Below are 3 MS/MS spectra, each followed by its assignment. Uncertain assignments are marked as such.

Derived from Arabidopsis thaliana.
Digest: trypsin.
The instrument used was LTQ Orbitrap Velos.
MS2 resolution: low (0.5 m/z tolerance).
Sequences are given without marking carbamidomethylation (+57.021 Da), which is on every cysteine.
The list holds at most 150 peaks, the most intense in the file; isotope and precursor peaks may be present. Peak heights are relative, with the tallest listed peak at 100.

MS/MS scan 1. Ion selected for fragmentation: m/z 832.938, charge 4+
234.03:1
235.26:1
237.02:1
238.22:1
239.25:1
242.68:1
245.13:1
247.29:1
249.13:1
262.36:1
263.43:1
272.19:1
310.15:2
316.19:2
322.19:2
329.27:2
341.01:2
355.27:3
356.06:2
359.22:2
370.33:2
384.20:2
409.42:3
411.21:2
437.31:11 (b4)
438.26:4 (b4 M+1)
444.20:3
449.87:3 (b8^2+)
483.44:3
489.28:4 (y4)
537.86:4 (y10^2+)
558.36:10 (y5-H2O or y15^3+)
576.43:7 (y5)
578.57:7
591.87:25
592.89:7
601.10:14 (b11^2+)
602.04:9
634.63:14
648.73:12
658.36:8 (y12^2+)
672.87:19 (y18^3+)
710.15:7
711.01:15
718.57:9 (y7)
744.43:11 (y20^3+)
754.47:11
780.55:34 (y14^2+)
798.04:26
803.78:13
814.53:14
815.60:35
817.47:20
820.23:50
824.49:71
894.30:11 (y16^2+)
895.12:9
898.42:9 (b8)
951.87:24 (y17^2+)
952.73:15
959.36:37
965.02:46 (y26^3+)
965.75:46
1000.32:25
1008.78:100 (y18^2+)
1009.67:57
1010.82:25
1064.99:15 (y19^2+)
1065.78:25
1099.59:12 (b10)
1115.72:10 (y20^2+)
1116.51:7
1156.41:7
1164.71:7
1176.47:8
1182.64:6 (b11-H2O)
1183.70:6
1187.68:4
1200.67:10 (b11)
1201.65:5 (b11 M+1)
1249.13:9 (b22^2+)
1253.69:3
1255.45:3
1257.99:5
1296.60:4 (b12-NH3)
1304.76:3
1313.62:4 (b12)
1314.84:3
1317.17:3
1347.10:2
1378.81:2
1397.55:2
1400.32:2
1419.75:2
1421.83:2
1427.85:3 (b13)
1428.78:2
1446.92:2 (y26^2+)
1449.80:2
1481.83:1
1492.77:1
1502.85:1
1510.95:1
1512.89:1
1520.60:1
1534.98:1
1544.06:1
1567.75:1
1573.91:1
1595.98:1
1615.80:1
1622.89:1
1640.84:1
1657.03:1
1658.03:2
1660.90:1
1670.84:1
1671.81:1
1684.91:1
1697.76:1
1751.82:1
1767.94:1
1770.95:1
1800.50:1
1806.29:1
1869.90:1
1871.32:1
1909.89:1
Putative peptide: SIVHPSYNSNTLNNDIMLIKLKS[Formyl]AASLNSR (0.75) or SIVHPSYNSNTLNNDIMLIK[Formyl]LKSAASLNSR (0.05) or something unlisted (0.20)
Localization is not certain.

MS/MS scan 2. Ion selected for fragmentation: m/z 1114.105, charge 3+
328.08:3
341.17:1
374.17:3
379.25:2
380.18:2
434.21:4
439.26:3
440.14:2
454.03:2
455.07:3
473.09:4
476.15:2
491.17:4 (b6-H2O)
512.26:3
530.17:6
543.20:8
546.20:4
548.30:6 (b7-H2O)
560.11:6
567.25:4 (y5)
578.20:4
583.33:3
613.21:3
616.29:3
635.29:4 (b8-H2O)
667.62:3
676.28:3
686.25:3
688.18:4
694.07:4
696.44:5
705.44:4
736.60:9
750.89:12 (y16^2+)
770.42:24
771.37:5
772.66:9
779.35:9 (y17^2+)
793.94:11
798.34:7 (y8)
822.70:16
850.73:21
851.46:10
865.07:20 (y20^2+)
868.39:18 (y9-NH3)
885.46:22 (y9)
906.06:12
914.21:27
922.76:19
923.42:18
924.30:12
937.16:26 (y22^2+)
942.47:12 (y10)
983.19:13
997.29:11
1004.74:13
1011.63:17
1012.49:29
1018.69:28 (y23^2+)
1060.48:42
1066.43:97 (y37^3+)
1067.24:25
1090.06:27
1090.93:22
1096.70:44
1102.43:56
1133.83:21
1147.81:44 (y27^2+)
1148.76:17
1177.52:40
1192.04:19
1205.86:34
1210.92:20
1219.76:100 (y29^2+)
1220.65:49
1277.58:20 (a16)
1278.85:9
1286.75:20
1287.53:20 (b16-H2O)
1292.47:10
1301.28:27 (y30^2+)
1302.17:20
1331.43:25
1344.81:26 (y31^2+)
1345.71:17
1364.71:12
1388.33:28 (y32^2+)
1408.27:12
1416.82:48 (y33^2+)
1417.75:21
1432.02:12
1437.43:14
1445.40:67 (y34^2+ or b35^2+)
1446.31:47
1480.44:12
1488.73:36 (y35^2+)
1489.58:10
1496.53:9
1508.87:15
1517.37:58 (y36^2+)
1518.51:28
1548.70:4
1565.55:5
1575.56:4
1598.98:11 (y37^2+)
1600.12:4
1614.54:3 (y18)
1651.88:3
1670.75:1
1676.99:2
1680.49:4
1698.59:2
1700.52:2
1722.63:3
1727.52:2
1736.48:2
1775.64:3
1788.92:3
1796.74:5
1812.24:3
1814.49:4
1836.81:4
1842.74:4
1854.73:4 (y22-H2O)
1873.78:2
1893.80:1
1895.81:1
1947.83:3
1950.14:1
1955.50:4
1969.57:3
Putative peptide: GSYGSGGSSYGSGGGSYGSGGGGGGHGSYGSGSSS[Formyl]GGYR (0.40) or GSYGSGGSSYGSGGGSYGSGGGGGGHGSYGS[Formyl]GSSSGGYR (0.15) or GSYGSGGSSYGSGGGSYGSGGGGGGHGSYGSGS[Formyl]SSGGYR (0.10) or GSYGSGGSSYGSGGGSYGSGGGGGGHGSYGSGSS[Formyl]SGGYR (0.10) or something unlisted (0.25)
Localization is not certain.

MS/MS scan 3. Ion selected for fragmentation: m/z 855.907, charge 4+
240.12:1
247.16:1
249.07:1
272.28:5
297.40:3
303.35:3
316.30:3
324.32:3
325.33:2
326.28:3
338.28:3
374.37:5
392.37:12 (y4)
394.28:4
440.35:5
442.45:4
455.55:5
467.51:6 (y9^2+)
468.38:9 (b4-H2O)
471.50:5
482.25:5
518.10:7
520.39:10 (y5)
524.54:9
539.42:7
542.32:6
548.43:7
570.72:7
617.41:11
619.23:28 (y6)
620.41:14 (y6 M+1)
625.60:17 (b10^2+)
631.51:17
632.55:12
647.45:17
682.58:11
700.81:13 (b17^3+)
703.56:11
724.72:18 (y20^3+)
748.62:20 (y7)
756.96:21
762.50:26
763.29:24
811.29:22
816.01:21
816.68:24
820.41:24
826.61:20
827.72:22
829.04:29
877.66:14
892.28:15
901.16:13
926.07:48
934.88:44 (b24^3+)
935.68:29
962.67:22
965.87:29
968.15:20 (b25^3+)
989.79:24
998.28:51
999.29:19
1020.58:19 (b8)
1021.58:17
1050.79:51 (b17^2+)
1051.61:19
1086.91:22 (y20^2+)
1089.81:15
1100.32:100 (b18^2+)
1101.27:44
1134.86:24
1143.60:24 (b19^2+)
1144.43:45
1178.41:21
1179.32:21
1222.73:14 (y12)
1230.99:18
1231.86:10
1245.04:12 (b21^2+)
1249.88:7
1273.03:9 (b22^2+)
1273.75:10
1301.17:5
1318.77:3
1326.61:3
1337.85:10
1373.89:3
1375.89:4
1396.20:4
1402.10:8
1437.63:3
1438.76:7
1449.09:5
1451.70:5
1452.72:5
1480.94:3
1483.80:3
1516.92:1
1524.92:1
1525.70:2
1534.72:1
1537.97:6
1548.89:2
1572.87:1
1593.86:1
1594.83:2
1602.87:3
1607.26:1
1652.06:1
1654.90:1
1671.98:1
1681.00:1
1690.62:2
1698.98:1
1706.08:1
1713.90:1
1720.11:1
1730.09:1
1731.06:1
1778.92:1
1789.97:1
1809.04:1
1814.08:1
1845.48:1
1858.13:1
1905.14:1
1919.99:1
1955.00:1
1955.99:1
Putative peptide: KDIENQYETQITQIEHEVSSS[Formyl]GQEVQSSAK (0.20) or KDIENQYETQITQIEHEVSS[Formyl]SGQEVQSSAK (0.10) or something unlisted (0.70)
Localization is not certain.